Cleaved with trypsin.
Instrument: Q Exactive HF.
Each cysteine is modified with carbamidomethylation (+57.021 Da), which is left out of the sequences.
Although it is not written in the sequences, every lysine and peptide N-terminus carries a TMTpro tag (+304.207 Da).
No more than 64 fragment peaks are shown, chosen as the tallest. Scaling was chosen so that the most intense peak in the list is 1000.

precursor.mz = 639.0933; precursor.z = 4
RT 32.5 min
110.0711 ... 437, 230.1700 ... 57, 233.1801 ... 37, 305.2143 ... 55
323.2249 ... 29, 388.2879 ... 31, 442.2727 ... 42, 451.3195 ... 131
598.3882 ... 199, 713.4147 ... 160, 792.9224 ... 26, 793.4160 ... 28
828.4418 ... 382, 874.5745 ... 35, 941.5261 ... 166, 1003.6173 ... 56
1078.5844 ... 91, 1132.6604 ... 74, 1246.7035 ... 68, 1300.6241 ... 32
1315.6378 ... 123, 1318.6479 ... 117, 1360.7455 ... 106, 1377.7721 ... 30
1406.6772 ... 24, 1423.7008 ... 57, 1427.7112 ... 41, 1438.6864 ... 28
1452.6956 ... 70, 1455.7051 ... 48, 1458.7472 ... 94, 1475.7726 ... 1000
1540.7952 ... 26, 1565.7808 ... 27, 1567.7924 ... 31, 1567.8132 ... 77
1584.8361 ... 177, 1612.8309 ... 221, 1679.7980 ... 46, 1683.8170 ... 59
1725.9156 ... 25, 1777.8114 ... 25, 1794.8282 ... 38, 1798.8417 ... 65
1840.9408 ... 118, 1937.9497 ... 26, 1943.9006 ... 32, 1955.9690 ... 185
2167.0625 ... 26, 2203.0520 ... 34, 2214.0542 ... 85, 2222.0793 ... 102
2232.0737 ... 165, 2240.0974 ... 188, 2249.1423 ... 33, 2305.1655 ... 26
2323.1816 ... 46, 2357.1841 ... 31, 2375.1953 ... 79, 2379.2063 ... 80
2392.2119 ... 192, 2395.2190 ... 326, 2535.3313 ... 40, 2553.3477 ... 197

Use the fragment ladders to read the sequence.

A precursor at m/z 639.0933 with charge 4+ means a neutral mass of 2552.344 Da.

We read the y series from the C-terminus, starting from water plus a proton (19.018):
y1 451.3195: +432.3017 = K(+304.21)
y2 598.3882: +147.0687 = F
y3 713.4147: +115.0265 = D
y4 828.4418: +115.0271 = D
y5 941.5261: +113.0843 = L/I
y6 1078.5844: +137.0583 = H
The gap from the last y ion to the whole peptide (MH+) is 1474.77, which corresponds to a gap, left open

b ions read from the N-terminal end; the starting point is a proton (1.007):
b1 442.2727: +441.2654 = H with the terminal +304.21
b2 874.5745: +432.3018 = K(+304.21)
b3 1003.6173: +129.0428 = E
b4 1132.6604: +129.0431 = E
b5 1246.7035: +114.0431 = N
b6 1360.7455: +114.0420 = N
b7 1475.7726: +115.0271 = D
b8 1612.8309: +137.0583 = H
b9 1725.9156: +113.0847 = L/I
b10 1840.9408: +115.0252 = D
b11 1955.9690: +115.0282 = D
Step from the final b ion to the whole peptide (MH+ - H2O): 579.37 = a gap that could be F + K(+304.21)

matched_peptide = HKEENNDHLDDFK; calculated_mass = 2552.344 Da. The ladders do not distinguish L from I.

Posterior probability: 0.99
Interpreted peaks: 451.32 y1, 598.39 y2, 713.41 y3, 828.44 y4, 941.53 y5, 1078.58 y6, 442.27 b1, 874.57 b2, 1003.62 b3, 1132.66 b4, 1246.70 b5, 1360.75 b6, 1475.77 b7, 1612.83 b8, 1725.92 b9, 1840.94 b10, 1955.97 b11, 1458.75 b7-NH3, 1937.95 b11-H2O, 1584.84 a8, 2553.35 precursor, 110.07 imm. H, 305.21 intact tag